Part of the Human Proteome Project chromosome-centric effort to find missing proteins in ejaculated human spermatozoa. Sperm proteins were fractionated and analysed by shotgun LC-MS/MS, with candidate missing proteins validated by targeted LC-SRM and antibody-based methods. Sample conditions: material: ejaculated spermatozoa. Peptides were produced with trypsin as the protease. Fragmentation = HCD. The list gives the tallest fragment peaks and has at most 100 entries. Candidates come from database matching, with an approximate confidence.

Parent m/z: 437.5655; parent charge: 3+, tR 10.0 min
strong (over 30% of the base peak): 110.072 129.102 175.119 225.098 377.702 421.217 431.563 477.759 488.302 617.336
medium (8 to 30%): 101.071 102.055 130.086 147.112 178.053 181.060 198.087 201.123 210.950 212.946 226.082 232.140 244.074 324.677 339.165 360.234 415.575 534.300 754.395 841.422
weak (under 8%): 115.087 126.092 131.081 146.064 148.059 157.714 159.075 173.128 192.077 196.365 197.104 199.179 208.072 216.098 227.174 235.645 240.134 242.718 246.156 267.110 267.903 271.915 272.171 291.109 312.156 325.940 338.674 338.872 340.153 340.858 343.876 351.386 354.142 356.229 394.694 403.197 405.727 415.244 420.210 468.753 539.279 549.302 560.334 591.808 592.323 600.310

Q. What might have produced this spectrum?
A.
- QDLLSHEQKGR [99%]

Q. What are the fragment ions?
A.
  101.071 a1
  102.055 E immonium
  110.072 H immonium
  173.128 int(LS-28)
  175.119 y1
  197.104 int(SH-28)
  199.179 int(LL-28)
  201.123 int(LS)
  216.098 a2
  225.098 int(SH)
  226.082 b2-18
  227.174 int(LL)
  232.140 y2
  267.110 int(HE)
  338.674 b6-18^2
  339.165 b3-18
  340.153 b3-17
  354.142 int(SHE)
  360.234 y3
  377.702 y6^2
  403.197 b7-18^2
  421.217 y7^2
  431.563 prec-18^3
  468.753 y8-18^2
  477.759 y8^2
  534.300 y9^2
  539.279 b5-18
  591.808 y10^2
  600.310 y5-17
  617.336 y5
  754.395 y6
  841.422 y7

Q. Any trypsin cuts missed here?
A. It contains 1, located after K9.